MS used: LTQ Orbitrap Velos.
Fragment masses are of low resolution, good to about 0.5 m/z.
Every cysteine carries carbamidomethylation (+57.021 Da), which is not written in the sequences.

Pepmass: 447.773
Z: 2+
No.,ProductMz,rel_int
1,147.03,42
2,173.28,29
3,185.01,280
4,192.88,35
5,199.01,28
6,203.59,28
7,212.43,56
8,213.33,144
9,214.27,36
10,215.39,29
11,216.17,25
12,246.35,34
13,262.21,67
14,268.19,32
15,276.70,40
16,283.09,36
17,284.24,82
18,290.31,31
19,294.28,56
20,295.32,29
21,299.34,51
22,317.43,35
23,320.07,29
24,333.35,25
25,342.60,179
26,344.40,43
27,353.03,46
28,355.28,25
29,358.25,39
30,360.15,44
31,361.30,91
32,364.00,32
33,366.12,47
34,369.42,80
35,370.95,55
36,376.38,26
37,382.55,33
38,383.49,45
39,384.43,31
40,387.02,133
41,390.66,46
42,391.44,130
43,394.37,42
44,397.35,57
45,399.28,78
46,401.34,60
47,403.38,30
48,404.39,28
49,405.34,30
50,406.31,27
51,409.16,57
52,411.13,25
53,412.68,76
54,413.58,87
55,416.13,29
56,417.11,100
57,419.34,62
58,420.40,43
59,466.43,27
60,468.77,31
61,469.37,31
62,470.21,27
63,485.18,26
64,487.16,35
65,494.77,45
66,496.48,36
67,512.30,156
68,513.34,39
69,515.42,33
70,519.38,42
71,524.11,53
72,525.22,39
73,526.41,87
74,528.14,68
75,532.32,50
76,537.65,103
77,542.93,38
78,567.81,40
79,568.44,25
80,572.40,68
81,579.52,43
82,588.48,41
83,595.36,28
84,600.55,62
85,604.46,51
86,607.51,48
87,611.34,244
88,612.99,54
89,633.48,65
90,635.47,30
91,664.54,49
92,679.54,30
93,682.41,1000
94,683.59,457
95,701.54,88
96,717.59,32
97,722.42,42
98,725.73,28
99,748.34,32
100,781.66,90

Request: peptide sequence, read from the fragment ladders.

The neutral mass calculated from the precursor m/z 447.773 and charge 2+ is 893.531 Da.

y ions in order from the C-terminus, measured from water plus a proton (19.018):
y1 147.03: +128.01 = K/Q
y2 284.24: +137.21 = H
y3 397.35: +113.11 = L/I
y4 512.30: +114.95 = D
y(n) 682.41: +170.11 = a gap, perhaps A + V, or G + L/I
Mass difference, last y ion to MH+: 212.13 = a gap, perhaps D + P, or L/I + V

b series, reading in from the N-terminus, initial value a proton (1.007):
b2 213.33: +212.32 = a gap, perhaps D + P, or L/I + V
b(n) 611.34: +398.01 = a gap (residues unknown)
Interval from the last b ion to the full peptide (MH+ less H2O): 265.19 = a gap, perhaps H + K/Q

So far the sequence reads <212.32><170.11>DLH(K/Q), with masses in place of the unread parts. Read L as L or I.

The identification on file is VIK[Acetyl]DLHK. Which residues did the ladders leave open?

VI weighs 212.152, for the gap of 212.32.
K[Acetyl] weighs 170.106, for the gap of 170.11.
The peptide's calculated mass is 893.533 Da.

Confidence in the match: high
Identified fragments: {"147.03": "y(1)", "284.24": "y(2)", "397.35": "y(3)", "512.30": "y(4)", "682.41": "y(5)", "213.33": "b(2)", "611.34": "b(5)", "185.01": "a(2)", "355.28": "a(3)", "513.34": "y(4) 13C", "683.59": "y(5) 13C"}